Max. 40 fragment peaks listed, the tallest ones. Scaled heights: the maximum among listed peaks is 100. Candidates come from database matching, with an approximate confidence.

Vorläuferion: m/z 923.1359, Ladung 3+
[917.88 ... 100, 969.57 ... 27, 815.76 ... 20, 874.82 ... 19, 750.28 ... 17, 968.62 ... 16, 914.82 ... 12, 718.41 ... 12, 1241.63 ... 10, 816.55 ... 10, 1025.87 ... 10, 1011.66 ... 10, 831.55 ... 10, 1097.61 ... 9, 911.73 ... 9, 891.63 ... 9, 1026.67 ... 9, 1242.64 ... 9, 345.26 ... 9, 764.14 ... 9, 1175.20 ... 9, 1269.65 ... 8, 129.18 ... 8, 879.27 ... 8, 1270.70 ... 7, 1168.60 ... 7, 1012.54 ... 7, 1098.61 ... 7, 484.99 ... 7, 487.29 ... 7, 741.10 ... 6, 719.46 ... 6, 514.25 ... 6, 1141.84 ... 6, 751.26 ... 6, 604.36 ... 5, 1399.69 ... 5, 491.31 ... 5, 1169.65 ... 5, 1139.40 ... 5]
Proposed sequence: RTASAPNLAETEKETAEHLNLAGTSR (90%)
Formula: C114H191N37O43; Monoisotopic mass: 2766.3896 Da; Error: -1.4 ppm; Backbone bonds with an ion: 11 of 25; Neutral mass: 2766.386 Da
Assigned peaks: y5 491.31; y6 604.36; y7 718.41; y8 831.55; y9 968.62; y9^2 484.99; y10 1097.61; y11 1168.60; y12 1269.65; y14^2 764.14; y16^2 879.27; b5 487.29; b10 1011.66; b12 1241.63; b14^2 750.28; b19^2 1025.87; b21^2 1139.40; y3-H2O 345.26; b14-H2O^2 741.10; b17-H2O^2 891.63; a1 129.18; y7 isotope 719.46; b10 isotope 1012.54; y10 isotope 1098.61; y11 isotope 1169.65; b12 isotope 1242.64; y12 isotope 1270.70

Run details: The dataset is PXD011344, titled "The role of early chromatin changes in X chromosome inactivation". Species: Mus musculus. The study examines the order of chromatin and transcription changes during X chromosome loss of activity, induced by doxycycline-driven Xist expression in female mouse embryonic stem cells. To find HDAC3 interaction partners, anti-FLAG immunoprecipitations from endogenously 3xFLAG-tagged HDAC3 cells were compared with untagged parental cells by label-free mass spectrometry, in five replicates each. The sample: strain: TX1072 female embryonic stem cell line or derived clone; material: embryonic stem cell nuclear extract; extract: anti-FLAG immunoprecipitation, on-bead digest. Protease for the digest: trypsin. Recorded with HCD fragmentation (instrument: Orbitrap Fusion). The fragment scans are low resolution (about ±0.5 m/z).